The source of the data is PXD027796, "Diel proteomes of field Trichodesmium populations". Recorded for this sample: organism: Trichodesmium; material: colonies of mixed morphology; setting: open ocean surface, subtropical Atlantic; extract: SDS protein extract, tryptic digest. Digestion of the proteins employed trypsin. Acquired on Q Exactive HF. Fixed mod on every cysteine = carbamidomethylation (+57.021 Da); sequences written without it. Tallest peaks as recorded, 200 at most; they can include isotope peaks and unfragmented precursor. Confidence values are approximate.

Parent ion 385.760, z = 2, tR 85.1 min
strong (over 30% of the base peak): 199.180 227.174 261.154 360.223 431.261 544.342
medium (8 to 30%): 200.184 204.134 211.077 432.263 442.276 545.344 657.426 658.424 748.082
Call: LIIAVNK [0.55] / ILIAVGGK [0.20] / LLLGGLGK [0.05] / anything else [0.20]
The fragments do not clearly separate these candidates.
Identified fragments (first sequence): 261.15 [y2], 360.22 [y3], 431.26 [y4], 544.34 [y5], 657.43 [y6], 227.17 [b2], 199.18 [a2], 200.18 [a2 M+1], 432.26 [y4 M+1], 545.34 [y5 M+1]